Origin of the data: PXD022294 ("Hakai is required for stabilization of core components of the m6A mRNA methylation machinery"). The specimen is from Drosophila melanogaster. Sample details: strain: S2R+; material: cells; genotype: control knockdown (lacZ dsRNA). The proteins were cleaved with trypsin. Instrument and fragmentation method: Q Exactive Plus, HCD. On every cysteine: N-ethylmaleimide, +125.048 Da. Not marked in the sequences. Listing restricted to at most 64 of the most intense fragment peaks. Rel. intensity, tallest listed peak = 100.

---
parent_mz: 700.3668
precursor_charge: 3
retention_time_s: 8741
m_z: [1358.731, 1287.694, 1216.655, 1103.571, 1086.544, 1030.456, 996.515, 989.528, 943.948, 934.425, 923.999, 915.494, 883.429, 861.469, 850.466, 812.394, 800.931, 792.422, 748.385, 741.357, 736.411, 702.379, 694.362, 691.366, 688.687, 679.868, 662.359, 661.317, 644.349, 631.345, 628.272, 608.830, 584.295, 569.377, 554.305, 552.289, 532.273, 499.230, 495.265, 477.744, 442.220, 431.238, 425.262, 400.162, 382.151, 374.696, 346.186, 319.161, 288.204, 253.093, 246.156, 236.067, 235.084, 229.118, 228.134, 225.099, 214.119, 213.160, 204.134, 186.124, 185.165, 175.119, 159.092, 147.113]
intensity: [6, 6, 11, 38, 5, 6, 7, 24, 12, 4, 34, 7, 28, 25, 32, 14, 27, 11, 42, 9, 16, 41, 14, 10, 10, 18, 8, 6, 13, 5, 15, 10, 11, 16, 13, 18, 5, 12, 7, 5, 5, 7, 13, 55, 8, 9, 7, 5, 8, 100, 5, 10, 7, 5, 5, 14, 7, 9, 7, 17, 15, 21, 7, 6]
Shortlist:
1. DHFVELAAINGALGHEHIR, secure
PTMs: none
Monoisotopic mass: 2098.0708 Da
Mass error: +3.7 ppm
Backbone bonds with an ion: 17 of 18
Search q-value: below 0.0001
Protein match: Tripeptidyl-peptidase 2 (TppII, Q9V6K1)
Location: 1405-1423
Precursor neutral mass: 2098.079 Da
Stretches of unproven order: D1-H2
Peak identities: 175.119 y1, 288.204 y2, 425.262 y3, 554.305 y4, 691.366 y5, 346.186 y5++, 748.385 y6, 374.696 y6++, 861.469 y7, 431.238 y7++, 989.528 y9, 495.265 y9++, 1103.571 y10, 552.289 y10++, 1216.655 y11, 608.830 y11++, 1287.694 y12, 644.349 y12++, 1358.731 y13, 679.868 y13++, 736.411 y14++, 800.931 y15++, 850.466 y16++, 923.999 y17++, 253.093 b2, 400.162 b3, 499.230 b4, 628.272 b5, 741.357 b6, 812.394 b7, 883.429 b8, 442.220 b8++, 996.515 b9, 584.295 b11++, 1086.544 y10-NH3, 792.422 y15-NH3++, 235.084 b2-H2O, 382.151 b3-H2O, 225.099 a2, 694.362 parent-H2O+++, 228.134 int(IN), 229.118 int(VE)